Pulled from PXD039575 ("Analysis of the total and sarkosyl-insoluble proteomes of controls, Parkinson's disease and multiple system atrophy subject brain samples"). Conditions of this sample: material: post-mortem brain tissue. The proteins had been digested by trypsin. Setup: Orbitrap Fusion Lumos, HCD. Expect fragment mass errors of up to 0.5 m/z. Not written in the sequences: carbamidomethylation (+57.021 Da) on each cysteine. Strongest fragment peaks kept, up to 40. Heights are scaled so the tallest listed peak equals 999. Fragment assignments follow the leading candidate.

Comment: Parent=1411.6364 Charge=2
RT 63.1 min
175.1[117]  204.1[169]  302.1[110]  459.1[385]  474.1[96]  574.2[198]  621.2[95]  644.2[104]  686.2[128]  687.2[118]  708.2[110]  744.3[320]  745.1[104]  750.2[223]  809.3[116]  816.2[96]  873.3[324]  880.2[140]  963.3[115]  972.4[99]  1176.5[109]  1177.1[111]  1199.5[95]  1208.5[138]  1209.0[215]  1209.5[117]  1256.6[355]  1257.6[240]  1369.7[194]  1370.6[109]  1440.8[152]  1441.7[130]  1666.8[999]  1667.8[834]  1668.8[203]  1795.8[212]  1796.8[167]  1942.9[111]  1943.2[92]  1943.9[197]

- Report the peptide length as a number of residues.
  The peptide is 25 residues long.

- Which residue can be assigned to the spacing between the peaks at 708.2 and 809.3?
  A residue mass of 101.0, that of threonine (T), matches the observed gap of 101.1.

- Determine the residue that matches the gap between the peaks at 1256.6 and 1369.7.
  The spacing comes out at 113.1. That corresponds to leucine or isoleucine (L/I), residue mass 113.1.

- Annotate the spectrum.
  175.1	y1 +R
459.1	y3 +FH
574.2	y4 +D
744.3	y6 +GL
873.3	y7 +E
972.4	y8 +V
1199.5	y10 +NL
1256.6	y11 +G
1369.7	y12 +L
1440.8	y13 +A
1666.8	y15 +PE
1795.8	y16 +E
1942.9	y17 +F
1209.0	y22^2
708.2	b6
809.3	b7 +T
880.2	b8 +A
1257.6	y11 isotope
1370.6	y12 isotope
1441.7	y13 isotope
1667.8	y15 isotope
1796.8	y16 isotope

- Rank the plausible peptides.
  MCDPGM[Oxidation]TAFEPEALGNLVEGLDFHR
Conf.: 85%
Competing matches: M[Oxidation]CDPGMTAFEPEALGNLVEGLDFHR 10%
The fragments leave the site open.